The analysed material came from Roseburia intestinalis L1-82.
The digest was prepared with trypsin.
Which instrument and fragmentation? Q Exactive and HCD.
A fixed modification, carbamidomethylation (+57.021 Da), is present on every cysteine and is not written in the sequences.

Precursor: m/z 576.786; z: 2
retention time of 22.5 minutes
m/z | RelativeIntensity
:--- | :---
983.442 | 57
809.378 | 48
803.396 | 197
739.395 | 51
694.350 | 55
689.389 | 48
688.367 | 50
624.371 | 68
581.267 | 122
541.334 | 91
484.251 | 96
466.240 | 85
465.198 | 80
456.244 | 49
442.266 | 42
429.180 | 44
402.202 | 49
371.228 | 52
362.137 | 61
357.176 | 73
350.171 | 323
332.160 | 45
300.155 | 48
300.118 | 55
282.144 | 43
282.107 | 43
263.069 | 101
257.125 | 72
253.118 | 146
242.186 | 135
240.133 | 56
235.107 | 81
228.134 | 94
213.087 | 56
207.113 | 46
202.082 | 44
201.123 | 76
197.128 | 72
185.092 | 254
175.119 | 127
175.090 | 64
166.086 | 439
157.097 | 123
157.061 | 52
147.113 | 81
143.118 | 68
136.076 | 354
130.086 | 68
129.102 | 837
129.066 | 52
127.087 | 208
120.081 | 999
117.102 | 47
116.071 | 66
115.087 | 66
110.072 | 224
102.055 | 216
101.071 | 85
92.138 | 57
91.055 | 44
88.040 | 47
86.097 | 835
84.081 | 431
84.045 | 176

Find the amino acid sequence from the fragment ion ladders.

The neutral mass of the precursor (m/z 576.786, 2+) is 1151.557 Da.

The y ladder begins at 19.018 (water plus a proton) and is read from the C-terminus:
y1 166.086: +147.068 = F
y2 253.118: +87.032 = S
y3 350.171: +97.053 = P
y4 465.198: +115.027 = D
Remaining mass between the last y ion and MH+: 687.37 = a stretch that the mass alone does not identify

Start at 1.007 (a proton) and follow the b series from the N-terminus:
b2 242.186: +241.179 = perhaps K + L/I (order unknown)
b3 371.228: +129.042 = E
b4 442.266: +71.038 = A
b5 541.334: +99.068 = V
b6 688.367: +147.033 = M(+15.99)
b7 803.396: +115.029 = D
End of the b ladder to MH+ - H2O: 331.16 = a stretch that the mass alone does not identify

What the steps support is <gap 241.179>EAVM[Oxidation]DPSF; they leave the rest open.

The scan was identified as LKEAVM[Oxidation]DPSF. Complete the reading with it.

The gap of 241.179 is LK, calculated 241.179.
Total: 1151.553 Da calculated, 1151.557 Da from the precursor.

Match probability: 0.99
Annotation:
- 166.086: y1+ +F
- 253.118: y2+ +S
- 350.171: y3+ +P
- 465.198: y4+ +D
- 242.186: b2+ +LK
- 371.228: b3+ +E
- 442.266: b4+ +A
- 541.334: b5+ +V
- 688.367: b6+ +M[Oxidation]
- 803.396: b7+ +D
- 402.202: b7++
- 235.107: y2-H2O+
- 332.160: y3-H2O+
- 624.371: b6-CH4SO+
- 739.395: b7-CH4SO+
- 282.107: int DPS-H2O
- 282.144: int EAV-H2O
- 300.118: int DPS
- 300.155: int EAV
- 362.137: int VM[Oxidation]D
- 84.045: imm(E-H2O)
- 84.081: imm(K-NH3)
- 86.097: imm(L/I)
- 88.040: imm(D)
- 102.055: imm(E)
- 120.081: imm(F)